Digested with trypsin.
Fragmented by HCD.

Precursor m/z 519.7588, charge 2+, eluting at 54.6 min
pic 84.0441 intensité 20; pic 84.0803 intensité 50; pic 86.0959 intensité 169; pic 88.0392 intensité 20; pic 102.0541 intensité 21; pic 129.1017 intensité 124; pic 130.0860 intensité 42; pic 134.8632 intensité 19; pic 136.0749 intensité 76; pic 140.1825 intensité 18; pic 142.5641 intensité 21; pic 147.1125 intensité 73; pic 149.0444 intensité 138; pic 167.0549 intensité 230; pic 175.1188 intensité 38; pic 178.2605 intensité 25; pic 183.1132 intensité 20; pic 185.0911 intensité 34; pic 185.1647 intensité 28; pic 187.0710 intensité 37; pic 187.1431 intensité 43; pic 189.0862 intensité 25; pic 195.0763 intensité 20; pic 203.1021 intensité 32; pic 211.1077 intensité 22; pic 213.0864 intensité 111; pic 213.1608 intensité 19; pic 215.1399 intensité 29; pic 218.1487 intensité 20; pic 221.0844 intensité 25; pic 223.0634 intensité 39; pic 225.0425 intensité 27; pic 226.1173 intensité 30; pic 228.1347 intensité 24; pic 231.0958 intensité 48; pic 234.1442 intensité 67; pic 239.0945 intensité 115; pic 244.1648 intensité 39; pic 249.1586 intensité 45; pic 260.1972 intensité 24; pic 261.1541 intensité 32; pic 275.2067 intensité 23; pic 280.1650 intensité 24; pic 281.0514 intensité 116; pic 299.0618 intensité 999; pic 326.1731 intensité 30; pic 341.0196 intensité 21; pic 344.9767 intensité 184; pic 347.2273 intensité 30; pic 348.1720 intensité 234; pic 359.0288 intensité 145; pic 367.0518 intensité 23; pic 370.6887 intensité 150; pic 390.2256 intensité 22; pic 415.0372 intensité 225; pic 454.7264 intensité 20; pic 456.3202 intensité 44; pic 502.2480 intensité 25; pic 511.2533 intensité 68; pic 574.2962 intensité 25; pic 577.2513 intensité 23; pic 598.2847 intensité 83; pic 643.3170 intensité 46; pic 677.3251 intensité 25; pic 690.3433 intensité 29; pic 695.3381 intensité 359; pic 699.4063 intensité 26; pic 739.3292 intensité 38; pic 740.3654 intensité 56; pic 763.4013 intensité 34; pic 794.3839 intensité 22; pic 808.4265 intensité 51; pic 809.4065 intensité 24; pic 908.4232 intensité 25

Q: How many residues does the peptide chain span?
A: Residues: 9.

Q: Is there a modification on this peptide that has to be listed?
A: No modifications to list.

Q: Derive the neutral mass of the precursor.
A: The m/z less the proton mass (1.00728), all multiplied by 2, is 1037.503 Da.

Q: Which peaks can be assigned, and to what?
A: [(147.11, "y1"), (261.15, "y2"), (511.25, "y4"), (598.28, "y5"), (695.34, "y6"), (348.17, "y6++"), (808.43, "y7"), (231.10, "b2"), (129.10, "y1-H2O"), (130.09, "y1-NH3"), (677.33, "y6-H2O"), (213.09, "b2-H2O"), (326.17, "b3-H2O"), (102.05, "a1"), (203.10, "a2"), (84.04, "Imm-E-H2O"), (84.08, "Imm-K-NH3"), (86.10, "Imm-L/I"), (136.07, "Imm-Y")]

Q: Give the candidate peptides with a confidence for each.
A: ETLPSSYNK [firm]

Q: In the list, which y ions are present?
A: y1, y2, y4, y5, y6 and y7.